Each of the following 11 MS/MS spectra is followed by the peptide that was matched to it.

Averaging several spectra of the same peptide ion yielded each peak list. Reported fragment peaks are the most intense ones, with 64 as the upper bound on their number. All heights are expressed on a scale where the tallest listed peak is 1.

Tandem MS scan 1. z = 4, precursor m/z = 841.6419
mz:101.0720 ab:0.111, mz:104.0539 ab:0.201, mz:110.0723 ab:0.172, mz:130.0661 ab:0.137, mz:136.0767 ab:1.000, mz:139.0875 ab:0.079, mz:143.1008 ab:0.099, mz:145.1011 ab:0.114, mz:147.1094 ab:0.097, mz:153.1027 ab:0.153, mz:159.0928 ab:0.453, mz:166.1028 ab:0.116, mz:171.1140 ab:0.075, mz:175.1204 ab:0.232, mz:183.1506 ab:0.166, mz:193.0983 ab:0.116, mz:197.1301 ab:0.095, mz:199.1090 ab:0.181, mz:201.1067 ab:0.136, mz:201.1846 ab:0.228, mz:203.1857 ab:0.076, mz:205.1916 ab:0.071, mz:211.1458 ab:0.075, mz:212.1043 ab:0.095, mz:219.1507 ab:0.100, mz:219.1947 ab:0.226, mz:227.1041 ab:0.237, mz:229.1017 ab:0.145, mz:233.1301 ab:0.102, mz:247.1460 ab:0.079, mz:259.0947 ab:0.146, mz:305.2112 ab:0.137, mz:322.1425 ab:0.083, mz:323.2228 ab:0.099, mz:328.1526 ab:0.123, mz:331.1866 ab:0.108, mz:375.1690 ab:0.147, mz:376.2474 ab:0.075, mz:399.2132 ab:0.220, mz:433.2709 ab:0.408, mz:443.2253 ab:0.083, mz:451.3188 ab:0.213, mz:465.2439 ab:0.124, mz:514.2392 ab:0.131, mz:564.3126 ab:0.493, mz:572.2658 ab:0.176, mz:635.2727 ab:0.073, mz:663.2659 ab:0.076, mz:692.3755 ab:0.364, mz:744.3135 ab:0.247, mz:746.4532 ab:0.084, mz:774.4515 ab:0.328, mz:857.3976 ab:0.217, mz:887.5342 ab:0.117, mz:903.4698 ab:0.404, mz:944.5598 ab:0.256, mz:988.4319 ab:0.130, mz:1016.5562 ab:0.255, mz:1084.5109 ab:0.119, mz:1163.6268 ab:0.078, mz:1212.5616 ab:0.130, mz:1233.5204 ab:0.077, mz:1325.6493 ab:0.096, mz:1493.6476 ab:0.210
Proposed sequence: (+304.21)-QMPIIGYTPETN(+0.98)GYPYNMMLGDEHMR - very strong, 99%
Modifications: an iTRAQ 8-plex tag on the N-terminus and deamidation on N12
Calculated mass: 3362.5387 Da
Protein: Fructoselysine 3-epimerase (frlC, P45541)
Ions assigned: 136.0767 imm. Y, 564.3126 b2, 433.2709 b1, 774.4515 b4, 944.5598 b6, 744.3135 y6, 175.1204 y1, 857.3976 y7, 1493.6476 y12, 104.0539 imm. M, 572.2658 y4, 110.0723 imm. H, 375.1690 PYN internal, 305.2112 whole tag, 988.4319 y8, 328.1526 TPE internal, 887.5342 b5, 101.0720 imm. Q, 746.4532 a4, 322.1425 GYT internal, 443.2253 y3, 1233.5204 y10, 663.2659 PETN(+0.98)GY internal

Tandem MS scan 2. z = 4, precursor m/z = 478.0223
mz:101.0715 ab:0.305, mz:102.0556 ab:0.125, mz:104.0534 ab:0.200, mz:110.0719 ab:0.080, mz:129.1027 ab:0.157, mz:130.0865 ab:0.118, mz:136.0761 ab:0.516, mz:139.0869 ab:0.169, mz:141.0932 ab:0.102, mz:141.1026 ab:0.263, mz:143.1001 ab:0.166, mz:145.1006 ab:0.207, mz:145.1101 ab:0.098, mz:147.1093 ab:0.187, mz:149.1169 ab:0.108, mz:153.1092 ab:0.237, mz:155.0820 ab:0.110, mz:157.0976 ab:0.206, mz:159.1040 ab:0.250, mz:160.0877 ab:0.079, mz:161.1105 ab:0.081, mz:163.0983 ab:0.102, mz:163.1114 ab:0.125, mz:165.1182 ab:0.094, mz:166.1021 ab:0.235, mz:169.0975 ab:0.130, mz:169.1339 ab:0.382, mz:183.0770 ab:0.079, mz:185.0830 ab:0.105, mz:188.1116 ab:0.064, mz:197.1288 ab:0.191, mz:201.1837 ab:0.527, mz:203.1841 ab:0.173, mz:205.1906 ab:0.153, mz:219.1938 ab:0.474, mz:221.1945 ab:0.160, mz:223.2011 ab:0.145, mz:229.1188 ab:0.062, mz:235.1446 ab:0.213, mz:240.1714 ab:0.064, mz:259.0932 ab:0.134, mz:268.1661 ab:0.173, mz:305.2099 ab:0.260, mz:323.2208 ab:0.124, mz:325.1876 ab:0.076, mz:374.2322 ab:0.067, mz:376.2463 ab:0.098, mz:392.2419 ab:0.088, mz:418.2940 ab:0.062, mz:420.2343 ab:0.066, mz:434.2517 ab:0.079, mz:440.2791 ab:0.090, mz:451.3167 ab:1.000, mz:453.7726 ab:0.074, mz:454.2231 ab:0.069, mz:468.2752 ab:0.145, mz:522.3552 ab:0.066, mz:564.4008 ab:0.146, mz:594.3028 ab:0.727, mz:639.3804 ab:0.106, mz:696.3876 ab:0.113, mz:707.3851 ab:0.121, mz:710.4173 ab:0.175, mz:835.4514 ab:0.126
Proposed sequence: (+304.21)-SSDIQPAPVAGMK(+304.21) - very strong, 99%
Modifications: an iTRAQ 8-plex tag on the N-terminus and an iTRAQ 8-plex tag on K13
Calculated mass: 1908.0600 Da
Protein: Thiol:disulfide interchange protein DsbC (dsbC, P0AEG6)
Ions assigned: 451.3167 y1, 594.3028 b3, 101.0715 imm. Q, 305.2099 whole tag, 104.0534 imm. M, 710.4173 y4, 268.1661 APV internal, 835.4514 b5, 707.3851 b4, 639.3804 y3, 392.2419 b1, 325.1876 PVAG internal, 453.7726 y6^2, 454.2231 DIQP internal

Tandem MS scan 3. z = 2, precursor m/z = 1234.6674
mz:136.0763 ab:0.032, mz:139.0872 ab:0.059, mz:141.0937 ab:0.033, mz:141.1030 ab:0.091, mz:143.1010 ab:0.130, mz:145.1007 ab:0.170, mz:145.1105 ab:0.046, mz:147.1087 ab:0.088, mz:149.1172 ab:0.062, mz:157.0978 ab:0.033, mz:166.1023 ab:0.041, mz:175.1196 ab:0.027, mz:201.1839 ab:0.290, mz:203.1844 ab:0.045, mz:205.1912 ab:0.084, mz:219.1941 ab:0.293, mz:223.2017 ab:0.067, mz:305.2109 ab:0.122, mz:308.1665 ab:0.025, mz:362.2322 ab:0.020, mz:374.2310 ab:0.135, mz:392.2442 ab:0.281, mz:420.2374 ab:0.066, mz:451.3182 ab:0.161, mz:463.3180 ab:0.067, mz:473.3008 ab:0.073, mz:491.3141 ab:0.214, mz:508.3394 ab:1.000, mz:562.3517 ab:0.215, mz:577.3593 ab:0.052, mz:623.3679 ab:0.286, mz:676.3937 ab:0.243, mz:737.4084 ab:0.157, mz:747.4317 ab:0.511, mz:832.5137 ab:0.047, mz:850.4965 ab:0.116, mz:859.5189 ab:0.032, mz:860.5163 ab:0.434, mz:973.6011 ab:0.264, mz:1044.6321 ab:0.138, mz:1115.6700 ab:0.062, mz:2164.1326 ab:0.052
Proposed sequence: (+304.21)-SVANAIIAAC(+57.02)DEVLNN(+0.98)GK(+304.21) - very strong, 99%
Modifications: an iTRAQ 8-plex tag on the N-terminus, carbamidomethylation on C10, deamidation on N16 and an iTRAQ 8-plex tag on K18
Calculated mass: 2467.3202 Da
Protein: Aspartate ammonia-lyase (aspA, P0AC38)
Ions assigned: 508.3394 y2, 747.4317 b5, 860.5163 b6, 623.3679 y3, 392.2442 b1, 973.6011 b7, 676.3937 b4, 562.3517 b3, 491.3141 b2, 451.3182 y1, 737.4084 y4, 1044.6321 b8, 305.2109 whole tag, 850.4965 y5, 473.3008 b2-H2O, 463.3180 a2, 1115.6700 b9, 832.5137 a6

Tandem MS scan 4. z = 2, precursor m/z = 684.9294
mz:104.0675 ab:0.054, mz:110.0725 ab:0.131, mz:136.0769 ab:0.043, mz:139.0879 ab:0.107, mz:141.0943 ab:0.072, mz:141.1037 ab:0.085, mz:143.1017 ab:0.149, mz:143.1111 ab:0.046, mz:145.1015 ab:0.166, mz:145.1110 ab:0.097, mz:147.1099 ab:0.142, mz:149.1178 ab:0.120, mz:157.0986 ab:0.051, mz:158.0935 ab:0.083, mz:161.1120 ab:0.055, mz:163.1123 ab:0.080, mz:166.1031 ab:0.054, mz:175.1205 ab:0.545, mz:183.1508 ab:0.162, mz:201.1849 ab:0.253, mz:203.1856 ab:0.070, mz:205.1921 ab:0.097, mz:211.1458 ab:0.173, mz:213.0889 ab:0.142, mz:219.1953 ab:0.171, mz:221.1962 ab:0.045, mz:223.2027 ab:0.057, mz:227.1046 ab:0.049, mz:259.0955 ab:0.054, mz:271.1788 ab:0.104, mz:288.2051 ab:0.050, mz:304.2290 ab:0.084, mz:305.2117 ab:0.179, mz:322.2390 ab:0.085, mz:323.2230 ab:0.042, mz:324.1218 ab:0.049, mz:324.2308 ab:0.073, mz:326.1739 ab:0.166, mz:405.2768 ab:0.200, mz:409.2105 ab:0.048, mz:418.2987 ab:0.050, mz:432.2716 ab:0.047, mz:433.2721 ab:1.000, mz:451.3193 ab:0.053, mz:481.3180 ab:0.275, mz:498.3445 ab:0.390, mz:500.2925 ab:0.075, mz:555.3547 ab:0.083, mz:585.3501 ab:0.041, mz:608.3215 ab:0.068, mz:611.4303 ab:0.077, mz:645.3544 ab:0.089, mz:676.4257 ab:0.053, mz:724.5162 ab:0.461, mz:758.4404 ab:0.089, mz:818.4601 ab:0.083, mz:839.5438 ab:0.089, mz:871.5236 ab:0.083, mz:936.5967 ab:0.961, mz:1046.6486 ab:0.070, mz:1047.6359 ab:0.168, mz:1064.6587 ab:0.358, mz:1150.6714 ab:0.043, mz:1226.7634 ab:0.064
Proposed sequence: (+304.21)-QPDLIPLLR - very strong, 99%
Modifications: an iTRAQ 8-plex tag on the N-terminus
Calculated mass: 1367.8443 Da
Protein: ATP synthase subunit c (atpE, P68699)
Ions assigned: 433.2721 b1, 936.5967 y8, 175.1205 y1, 724.5162 y6, 498.3445 y4, 481.3180 y4-NH3, 405.2768 a1, 305.2117 whole tag, 211.1458 IP internal, 326.1739 PDL internal, 183.1508 IP-CO internal, 213.0889 PD internal, 271.1788 y2-NH3, 839.5438 y7, 645.3544 b3, 758.4404 b4, 871.5236 b5, 158.0935 y1-NH3, 611.4303 y5, 324.2308 LIP internal, 676.4257 p-NH3^2, 288.2051 y2

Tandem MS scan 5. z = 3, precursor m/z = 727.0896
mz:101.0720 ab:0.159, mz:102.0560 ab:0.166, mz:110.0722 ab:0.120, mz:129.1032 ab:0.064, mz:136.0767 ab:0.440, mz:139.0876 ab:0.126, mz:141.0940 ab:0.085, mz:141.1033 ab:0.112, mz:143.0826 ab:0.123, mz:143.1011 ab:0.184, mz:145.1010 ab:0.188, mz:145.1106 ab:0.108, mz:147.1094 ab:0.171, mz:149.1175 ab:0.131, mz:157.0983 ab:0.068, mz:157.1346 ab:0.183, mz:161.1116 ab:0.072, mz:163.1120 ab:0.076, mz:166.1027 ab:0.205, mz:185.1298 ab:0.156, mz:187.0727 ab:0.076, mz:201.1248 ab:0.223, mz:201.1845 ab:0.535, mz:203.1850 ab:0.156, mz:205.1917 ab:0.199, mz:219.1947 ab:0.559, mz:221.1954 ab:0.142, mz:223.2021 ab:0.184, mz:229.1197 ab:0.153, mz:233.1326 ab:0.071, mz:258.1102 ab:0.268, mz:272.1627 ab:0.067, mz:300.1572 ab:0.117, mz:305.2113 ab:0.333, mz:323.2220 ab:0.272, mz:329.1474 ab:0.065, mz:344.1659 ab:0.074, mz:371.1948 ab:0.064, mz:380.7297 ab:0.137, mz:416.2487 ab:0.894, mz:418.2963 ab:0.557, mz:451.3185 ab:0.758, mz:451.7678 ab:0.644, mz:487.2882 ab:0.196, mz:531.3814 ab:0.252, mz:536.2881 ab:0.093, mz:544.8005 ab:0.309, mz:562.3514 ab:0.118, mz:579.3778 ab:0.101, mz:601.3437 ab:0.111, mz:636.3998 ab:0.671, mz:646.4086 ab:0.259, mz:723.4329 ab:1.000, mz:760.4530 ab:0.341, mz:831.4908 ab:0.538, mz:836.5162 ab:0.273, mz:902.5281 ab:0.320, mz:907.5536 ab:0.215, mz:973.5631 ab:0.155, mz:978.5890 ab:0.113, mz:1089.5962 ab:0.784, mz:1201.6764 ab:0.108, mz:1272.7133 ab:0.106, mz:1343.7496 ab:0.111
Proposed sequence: (+304.21)-LLDNAAADLAAISGQK(+304.21) - very strong, 99%
Modifications: an iTRAQ 8-plex tag on the N-terminus and an iTRAQ 8-plex tag on K16
Calculated mass: 2178.2470 Da
Protein: Large ribosomal subunit protein uL5 (rplE, P62399)
Ions assigned: 723.4329 y4, 451.3185 y1, 636.3998 y3, 418.2963 b1, 831.4908 b5, 760.4530 b4, 305.2113 whole tag, 902.5281 b6, 836.5162 y5, 258.1102 AAD internal, 646.4086 b3, 531.3814 b2, 907.5536 y6, 101.0720 imm. Q, 973.5631 b7, 562.3514 y2-NH3, 300.1572 ADL internal, 978.5890 y7, 1343.7496 b11, 1201.6764 b9, 1272.7133 b10, 579.3778 y2, 272.1627 AIS internal, 329.1474 AAAD internal, 371.1948 AADL internal

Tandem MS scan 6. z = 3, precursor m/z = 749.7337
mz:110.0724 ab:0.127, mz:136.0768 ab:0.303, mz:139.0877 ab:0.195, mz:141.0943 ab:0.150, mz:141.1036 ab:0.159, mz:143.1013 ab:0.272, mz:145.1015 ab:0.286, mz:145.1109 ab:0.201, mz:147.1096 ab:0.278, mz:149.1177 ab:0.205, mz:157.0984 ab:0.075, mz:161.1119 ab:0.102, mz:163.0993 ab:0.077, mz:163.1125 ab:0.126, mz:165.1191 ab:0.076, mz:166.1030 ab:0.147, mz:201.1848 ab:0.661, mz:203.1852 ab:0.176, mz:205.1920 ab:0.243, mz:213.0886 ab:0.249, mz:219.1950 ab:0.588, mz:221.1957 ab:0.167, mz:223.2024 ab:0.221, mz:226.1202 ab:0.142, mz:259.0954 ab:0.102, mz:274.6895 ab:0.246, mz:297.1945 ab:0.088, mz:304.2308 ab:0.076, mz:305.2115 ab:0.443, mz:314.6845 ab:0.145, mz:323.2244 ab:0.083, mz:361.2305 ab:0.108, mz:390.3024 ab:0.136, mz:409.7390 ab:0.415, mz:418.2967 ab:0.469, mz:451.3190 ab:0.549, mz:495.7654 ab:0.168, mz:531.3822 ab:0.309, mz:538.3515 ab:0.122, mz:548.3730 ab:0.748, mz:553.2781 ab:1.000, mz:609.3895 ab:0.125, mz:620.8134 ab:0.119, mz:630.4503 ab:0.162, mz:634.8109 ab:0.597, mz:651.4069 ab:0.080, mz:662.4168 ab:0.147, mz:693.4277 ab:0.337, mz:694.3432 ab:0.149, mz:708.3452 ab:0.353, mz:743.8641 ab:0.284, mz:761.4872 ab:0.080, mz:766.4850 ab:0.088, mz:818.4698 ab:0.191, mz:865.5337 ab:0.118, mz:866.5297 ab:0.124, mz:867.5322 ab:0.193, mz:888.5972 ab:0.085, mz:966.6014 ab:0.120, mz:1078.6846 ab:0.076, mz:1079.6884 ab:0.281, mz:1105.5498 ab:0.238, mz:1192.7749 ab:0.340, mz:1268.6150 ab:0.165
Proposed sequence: (+304.21)-RLEN(+0.98)GDDYFAVNPK(+304.21) - very strong, 99%
Modifications: an iTRAQ 8-plex tag on the N-terminus, deamidation on N4 and an iTRAQ 8-plex tag on K14
Calculated mass: 2246.1793 Da
Protein: Glutathione S-transferase GstA (gstA, P0A9D2)
Ions assigned: 553.2781 b7^2, 548.3730 y2, 634.8109 b8^2, 451.3190 y1, 305.2115 whole tag, 409.7390 b4^2, 708.3452 b9^2, 136.0768 imm. Y, 743.8641 b10^2, 274.6895 y2^2, 1105.5498 b7, 818.4698 b4, 495.7654 b6^2, 1268.6150 b8, 662.4168 y3, 761.4872 y4

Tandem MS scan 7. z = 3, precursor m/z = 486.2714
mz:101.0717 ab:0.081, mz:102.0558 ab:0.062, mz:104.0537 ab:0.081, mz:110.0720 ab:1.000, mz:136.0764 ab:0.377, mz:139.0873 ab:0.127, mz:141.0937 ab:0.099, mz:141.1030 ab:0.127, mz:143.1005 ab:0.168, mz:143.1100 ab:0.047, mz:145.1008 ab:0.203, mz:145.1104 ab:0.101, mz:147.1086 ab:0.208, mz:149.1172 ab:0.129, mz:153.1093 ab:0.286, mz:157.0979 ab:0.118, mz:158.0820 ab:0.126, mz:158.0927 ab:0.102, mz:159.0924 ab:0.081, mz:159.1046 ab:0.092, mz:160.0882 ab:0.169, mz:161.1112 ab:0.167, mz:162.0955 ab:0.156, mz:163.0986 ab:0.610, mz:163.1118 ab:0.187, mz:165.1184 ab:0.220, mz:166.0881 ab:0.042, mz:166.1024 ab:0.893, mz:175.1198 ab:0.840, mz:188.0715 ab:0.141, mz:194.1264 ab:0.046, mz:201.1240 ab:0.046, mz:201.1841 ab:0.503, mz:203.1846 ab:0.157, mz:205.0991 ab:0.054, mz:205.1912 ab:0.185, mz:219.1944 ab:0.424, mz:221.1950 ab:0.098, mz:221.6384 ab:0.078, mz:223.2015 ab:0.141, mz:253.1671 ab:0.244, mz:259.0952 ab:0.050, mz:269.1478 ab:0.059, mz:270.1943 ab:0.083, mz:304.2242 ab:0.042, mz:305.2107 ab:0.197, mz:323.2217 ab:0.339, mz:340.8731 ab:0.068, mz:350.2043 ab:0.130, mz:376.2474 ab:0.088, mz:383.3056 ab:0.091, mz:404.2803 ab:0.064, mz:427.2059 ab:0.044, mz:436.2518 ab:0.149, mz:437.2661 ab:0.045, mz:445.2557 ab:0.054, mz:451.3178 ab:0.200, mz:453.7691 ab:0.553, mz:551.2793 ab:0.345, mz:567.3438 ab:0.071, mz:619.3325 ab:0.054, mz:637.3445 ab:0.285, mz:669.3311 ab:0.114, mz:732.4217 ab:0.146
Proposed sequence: (+304.21)-MN(+0.98)IRPLHDR - very strong, 99%
Modifications: an iTRAQ 8-plex tag on the N-terminus and deamidation on N2
Calculated mass: 1455.7923 Da
Protein: Co-chaperonin GroES (groES, P0A6F9)
Ions assigned: 110.0720 imm. H, 175.1198 y1, 453.7691 y7^2, 551.2793 b2, 637.3445 y5, 305.2107 whole tag, 436.2518 b1, 158.0927 y1-NH3, 104.0537 imm. M, 619.3325 y5-H2O, 445.2557 y7-NH3^2, 205.0991 y3-H2O^2, 427.2059 y3

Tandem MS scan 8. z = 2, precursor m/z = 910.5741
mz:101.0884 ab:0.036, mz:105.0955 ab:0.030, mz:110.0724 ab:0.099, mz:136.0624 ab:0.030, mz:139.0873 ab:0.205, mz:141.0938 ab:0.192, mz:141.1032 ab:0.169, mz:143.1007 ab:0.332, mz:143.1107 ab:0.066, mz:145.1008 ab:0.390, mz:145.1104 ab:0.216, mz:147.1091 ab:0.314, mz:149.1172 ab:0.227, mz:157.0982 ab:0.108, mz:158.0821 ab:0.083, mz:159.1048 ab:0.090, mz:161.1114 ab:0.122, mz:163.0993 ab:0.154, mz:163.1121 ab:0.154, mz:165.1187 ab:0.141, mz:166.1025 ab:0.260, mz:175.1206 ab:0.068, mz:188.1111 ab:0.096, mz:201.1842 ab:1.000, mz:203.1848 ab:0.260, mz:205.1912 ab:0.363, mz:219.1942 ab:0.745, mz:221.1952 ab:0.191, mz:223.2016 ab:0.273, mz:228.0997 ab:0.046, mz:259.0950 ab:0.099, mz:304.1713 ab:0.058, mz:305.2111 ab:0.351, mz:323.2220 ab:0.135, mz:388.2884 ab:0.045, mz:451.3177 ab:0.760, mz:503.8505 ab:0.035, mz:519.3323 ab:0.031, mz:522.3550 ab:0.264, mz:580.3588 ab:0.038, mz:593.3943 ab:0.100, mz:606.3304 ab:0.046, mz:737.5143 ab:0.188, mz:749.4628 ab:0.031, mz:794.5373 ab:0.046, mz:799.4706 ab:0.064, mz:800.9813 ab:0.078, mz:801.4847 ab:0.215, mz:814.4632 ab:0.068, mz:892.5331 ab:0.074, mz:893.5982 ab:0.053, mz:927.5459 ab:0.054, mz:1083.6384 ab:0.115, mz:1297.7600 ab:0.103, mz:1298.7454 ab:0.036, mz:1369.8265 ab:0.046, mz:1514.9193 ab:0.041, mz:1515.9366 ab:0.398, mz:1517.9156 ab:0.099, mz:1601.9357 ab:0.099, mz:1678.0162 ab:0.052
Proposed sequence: (+304.21)-K(+304.21)GVISFEK(+304.21) - strong, 90%
Modifications: an iTRAQ 8-plex tag on the N-terminus, an iTRAQ 8-plex tag on K1 and an iTRAQ 8-plex tag on K8
Calculated mass: 1819.1335 Da
Protein: Probable transcriptional regulatory protein YebC (yebC, P0A8A0)
Ions assigned: 451.3177 y1, 305.2111 whole tag, 737.5143 b1, 1083.6384 y7, 814.4632 y4, 927.5459 y5, 893.5982 b3, 794.5373 b2, 1369.8265 b7, 580.3588 y2, 503.8505 b4^2

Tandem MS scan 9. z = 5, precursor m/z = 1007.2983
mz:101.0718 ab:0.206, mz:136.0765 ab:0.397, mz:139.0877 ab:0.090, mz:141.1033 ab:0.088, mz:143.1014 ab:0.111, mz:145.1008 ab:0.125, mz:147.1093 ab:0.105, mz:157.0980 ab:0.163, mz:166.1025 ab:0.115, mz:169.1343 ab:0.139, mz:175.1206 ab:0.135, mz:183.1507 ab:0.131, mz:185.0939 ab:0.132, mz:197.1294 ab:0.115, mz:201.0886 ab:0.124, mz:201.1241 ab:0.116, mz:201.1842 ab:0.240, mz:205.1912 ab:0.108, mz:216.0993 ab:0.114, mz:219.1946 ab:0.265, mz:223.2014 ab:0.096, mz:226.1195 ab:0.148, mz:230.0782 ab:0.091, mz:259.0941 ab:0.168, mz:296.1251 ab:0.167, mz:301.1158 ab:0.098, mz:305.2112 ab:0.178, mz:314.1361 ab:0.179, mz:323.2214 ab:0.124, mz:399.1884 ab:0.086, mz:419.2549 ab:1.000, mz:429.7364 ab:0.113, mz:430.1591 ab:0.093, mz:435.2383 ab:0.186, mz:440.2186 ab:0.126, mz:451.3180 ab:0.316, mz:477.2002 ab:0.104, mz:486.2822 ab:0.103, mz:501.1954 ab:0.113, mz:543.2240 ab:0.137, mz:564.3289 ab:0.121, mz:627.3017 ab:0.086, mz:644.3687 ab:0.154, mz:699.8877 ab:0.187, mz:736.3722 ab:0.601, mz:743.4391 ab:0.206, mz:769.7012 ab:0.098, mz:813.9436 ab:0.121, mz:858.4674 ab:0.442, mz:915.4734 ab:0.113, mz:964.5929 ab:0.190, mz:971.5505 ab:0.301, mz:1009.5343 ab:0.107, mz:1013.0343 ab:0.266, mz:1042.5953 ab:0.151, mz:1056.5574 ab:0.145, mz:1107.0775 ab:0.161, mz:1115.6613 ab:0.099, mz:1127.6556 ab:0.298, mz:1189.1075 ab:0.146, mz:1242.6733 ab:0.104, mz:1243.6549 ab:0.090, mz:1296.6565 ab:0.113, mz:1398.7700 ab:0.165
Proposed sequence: (+304.21)-NPQVDIAEDNAFFPSEYSLSQYTSPVSDLDGVDYPK(+304.21)PYR - strong, 90%
Modifications: an iTRAQ 8-plex tag on the N-terminus and an iTRAQ 8-plex tag on K36
Calculated mass: 5031.4552 Da
Protein: Protein/nucleic acid deglycase 1 (hchA, P31658)
Ions assigned: 419.2549 b1, 858.4674 b5, 136.0765 imm. Y, 971.5505 b6, 1127.6556 y6, 1013.0343 y15^2, 101.0718 imm. Q, 743.4391 b4, 964.5929 y5, 699.8877 y9^2, 435.2383 y3, 314.1361 PSE internal, 305.2112 whole tag, 296.1251 PSE-H2O internal, 1398.7700 y9, 157.0980 GV internal, 1107.0775 y17^2, 644.3687 b3, 1042.5953 b7, 226.1195 PQ internal, 1056.5574 y16^2, 169.1343 PV-CO internal, 175.1206 y1, 185.0939 PS internal, 440.2186 PQVD internal, 201.0886 AE internal, 813.9436 y11^2, 564.3289 y6^2, 201.1241 SL internal, 197.1294 PV internal, 216.0993 SQ internal, 1242.6733 y7, 477.2002 PSEY internal, 301.1158 DNA internal, 430.1591 AEDN internal, 230.0782 DN internal, 1243.6549 y19-H2O^2, 627.3017 PVSDLD internal, 399.1884 PVSD internal

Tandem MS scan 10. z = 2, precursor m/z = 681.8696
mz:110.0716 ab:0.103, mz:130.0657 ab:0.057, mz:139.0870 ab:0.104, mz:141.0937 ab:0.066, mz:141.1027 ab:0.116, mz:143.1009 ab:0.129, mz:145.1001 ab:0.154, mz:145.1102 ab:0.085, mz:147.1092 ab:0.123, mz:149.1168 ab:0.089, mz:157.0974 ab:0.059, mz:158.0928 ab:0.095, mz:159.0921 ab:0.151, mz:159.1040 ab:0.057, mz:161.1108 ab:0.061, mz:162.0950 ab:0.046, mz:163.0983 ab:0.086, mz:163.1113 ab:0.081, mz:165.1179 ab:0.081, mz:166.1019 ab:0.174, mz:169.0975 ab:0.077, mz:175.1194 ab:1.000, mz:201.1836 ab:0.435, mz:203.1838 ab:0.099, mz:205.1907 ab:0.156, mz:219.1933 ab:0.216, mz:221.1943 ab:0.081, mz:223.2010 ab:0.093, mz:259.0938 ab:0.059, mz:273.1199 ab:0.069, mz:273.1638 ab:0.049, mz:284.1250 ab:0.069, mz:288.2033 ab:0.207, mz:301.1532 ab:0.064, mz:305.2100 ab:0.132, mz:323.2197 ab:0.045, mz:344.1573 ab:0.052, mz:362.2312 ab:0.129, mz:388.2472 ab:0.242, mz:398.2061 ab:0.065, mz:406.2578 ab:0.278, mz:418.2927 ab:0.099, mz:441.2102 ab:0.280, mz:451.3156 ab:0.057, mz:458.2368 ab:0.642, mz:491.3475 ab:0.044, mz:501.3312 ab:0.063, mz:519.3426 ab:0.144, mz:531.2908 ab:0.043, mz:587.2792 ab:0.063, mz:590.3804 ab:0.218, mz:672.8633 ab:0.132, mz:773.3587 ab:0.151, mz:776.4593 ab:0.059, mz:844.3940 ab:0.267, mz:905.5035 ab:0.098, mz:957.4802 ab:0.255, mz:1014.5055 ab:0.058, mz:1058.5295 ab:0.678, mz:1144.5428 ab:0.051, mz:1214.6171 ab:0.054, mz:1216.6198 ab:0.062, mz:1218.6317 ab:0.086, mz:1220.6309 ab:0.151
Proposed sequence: (+304.21)-TIAWEPADR - very strong, 99%
Modifications: an iTRAQ 8-plex tag on the N-terminus
Calculated mass: 1361.7246 Da
Protein: Aminomethyltransferase (gcvT, P27248)
Ions assigned: 175.1194 y1, 458.2368 y4, 441.2102 y4-NH3, 406.2578 b1, 844.3940 y7, 957.4802 y8, 590.3804 b3, 773.3587 y6, 159.0921 imm. W, 519.3426 b2, 305.2100 whole tag, 672.8633 p-H2O^2, 141.1027 PA-CO internal, 905.5035 b5, 158.0928 y1-NH3, 169.0975 PA internal, 273.1199 y2-NH3, 284.1250 PAD internal, 501.3312 b2-H2O, 587.2792 y5, 776.4593 b4, 344.1573 y3-NH3, 491.3475 a2

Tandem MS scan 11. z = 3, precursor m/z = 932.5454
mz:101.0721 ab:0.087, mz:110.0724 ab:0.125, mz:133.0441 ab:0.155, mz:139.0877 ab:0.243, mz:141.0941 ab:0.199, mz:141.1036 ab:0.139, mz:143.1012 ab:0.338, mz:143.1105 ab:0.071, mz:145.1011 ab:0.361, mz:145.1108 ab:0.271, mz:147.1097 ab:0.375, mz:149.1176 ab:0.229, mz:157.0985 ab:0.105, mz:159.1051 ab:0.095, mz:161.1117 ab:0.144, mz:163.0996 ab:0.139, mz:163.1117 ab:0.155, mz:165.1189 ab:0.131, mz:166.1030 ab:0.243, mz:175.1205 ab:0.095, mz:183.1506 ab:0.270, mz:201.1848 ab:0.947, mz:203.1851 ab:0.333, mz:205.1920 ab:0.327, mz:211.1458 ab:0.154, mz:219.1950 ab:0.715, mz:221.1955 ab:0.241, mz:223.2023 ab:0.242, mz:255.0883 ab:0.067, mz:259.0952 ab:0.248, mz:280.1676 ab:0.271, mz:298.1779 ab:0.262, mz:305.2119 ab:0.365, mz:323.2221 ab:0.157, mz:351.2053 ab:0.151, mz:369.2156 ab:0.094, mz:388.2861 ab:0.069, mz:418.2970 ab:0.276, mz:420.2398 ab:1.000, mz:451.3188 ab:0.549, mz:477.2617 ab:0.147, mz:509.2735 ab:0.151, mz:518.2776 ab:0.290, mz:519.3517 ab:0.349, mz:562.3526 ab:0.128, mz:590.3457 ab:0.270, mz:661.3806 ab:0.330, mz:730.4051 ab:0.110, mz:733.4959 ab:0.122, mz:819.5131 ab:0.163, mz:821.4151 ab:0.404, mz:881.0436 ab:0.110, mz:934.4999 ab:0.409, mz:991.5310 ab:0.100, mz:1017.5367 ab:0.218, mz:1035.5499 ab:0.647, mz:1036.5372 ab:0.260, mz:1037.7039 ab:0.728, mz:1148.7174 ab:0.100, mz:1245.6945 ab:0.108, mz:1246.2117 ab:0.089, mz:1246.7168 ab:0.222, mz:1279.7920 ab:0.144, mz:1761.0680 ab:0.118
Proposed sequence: (+304.21)-N(+0.98)GLAC(+57.02)ITPISALNQPGK(+304.21)K(+304.21) - very strong, 99%
Modifications: an iTRAQ 8-plex tag on the N-terminus, deamidation on N1, carbamidomethylation on C5, an iTRAQ 8-plex tag on K17 and an iTRAQ 8-plex tag on K18
Calculated mass: 2794.6143 Da
Protein: Succinate dehydrogenase iron-sulfur subunit (sdhB, P07014)
Ions assigned: 420.2398 b1, 1037.7039 y4, 1035.5499 b7, 451.3188 y1, 934.4999 b6, 821.4151 b5, 305.2119 whole tag, 519.3517 y4^2, 661.3806 b4, 280.1676 PIS-H2O internal, 590.3457 b3, 298.1779 PIS internal, 1036.5372 b7 13C, 1017.5367 b7-H2O, 133.0441 imm. C(cam), 477.2617 b2, 1279.7920 y6, 562.3526 a3, 1761.0680 y11, 881.0436 y11^2, 1245.6945 b9, 1148.7174 y5-NH3, 369.2156 PISA internal, 101.0721 imm. Q

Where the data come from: Sample source (organism): Escherichia coli. The spectra were recorded with HCD fragmentation.